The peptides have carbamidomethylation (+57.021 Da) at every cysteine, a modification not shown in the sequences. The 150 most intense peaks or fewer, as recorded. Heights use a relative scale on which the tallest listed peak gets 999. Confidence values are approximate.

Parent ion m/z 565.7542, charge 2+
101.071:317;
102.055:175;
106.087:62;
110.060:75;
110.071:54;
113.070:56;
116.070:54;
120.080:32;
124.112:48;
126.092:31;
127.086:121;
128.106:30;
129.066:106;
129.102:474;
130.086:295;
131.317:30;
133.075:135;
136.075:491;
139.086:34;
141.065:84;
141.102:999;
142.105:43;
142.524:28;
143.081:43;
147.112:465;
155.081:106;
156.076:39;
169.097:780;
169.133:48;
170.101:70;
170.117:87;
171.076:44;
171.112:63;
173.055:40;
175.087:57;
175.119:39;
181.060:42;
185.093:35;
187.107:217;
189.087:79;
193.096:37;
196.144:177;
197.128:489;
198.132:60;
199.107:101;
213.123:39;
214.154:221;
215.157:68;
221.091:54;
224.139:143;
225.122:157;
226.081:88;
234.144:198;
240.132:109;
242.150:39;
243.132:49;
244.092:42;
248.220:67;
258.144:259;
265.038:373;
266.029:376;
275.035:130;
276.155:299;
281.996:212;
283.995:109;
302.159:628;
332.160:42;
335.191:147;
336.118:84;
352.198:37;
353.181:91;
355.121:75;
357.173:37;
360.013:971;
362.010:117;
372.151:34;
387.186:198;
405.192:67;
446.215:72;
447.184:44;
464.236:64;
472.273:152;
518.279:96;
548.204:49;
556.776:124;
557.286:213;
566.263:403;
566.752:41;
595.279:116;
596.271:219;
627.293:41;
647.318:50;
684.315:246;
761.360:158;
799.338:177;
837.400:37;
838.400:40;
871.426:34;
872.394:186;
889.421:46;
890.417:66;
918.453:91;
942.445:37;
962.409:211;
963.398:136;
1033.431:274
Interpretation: PAYDGYETSK
Estimated probability: 99%
Modified residues: none
Formula: C50H71N11O19
Calculated monoisotopic mass: 1129.4928 Da
Precursor mass error: +1.0 ppm
Explained intensity: 34%
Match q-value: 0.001
Protein: Lipid-binding protein (DASC09_013650, A0AAV5QI27)
Position in protein: 239-248
Precursor neutral mass: 1129.494 Da
Order not shown by the fragments: none
Marked peaks: y1 (147.112) | y2 (234.144) | y3 (335.191) | y4 (464.236) | y5 (627.293) | y6 (684.315) | y7 (799.338) | y8 (962.409) | y9 (1033.431) | b2 (169.097) | b3 (332.160) | b4 (447.184) | y1-H2O (129.102) | y1-NH3 (130.086) | y4-H2O (446.215) | a2 (141.102) | int. YDG (336.118) | immonium E (102.055) | immonium Y (136.075) | a2 M+1 (142.105) | b2 M+1 (170.101)

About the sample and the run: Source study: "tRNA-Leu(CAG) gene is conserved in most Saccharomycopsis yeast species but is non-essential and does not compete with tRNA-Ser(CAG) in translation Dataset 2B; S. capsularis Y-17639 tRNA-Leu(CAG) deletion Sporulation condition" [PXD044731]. This sample is of Saccharomycopsis capsularis origin. The sample: strain: NRRL Y-17639; genotype: tRNA-Leu(CAG) deletion; material: cells; treatment: sporulation condition; medium: YM agar; time: 24 days at 25 °C. Peptides were generated by digestion with trypsin. Data acquired on Q Exactive. Fragment m/z values are singly charged equivalents where a charge could be assigned, and as recorded otherwise.